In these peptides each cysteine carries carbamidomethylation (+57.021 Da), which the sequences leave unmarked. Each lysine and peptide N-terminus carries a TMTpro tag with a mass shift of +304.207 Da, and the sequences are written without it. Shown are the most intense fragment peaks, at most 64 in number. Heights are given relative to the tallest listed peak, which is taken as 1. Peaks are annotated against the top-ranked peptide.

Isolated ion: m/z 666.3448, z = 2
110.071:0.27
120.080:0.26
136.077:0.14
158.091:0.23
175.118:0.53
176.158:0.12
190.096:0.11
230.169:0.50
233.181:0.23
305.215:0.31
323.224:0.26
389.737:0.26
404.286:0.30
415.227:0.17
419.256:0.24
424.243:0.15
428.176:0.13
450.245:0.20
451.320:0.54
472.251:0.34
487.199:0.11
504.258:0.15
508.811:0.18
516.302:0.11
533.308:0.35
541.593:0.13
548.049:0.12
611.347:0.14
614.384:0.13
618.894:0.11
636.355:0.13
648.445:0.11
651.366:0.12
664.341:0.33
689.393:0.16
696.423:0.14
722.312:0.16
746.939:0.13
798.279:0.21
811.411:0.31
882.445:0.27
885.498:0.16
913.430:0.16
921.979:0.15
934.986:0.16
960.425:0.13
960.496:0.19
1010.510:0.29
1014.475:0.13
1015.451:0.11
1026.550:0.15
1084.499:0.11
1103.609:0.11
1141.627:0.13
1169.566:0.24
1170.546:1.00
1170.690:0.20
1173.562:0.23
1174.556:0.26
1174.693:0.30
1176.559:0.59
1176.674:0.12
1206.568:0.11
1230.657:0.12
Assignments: y_1 +R = 175.118, y_3 +QF = 450.245, y_7 = 913.430, b_1 +N = 419.256, b_2 +N = 533.308, b_3 +M = 664.341, b_4 +F = 811.411, b_5 +A = 882.445, b_6 +Q = 1010.510, y_1-NH3 = 158.091, y_4-NH3 = 504.258, a_3 = 636.355, imm F = 120.080, cleaved tag = 305.215
Suggested sequence: NNMFAQFR
Confidence in the match: 99%
Mods: only the fixed ones
Chemical formula: C53[13C]7H91N15[15N]2O15S
Calculated mass: 1330.6777 Da
Precursor error: -2.0 ppm
Matched intensity: 27%
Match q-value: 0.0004
From protein: Exocyst complex component 6B (EXOC6B, Q9Y2D4)
Residues the ladder does not order: none

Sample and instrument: The sample material stems from Homo sapiens. Conditions of this sample: run type: fraction series; material: spinal cord tissue; extract: high-pH reversed-phase peptide fraction; fraction: 05. Proteolysis was carried out with trypsin. The instrument was Orbitrap Astral, and the fragmentation method was HCD.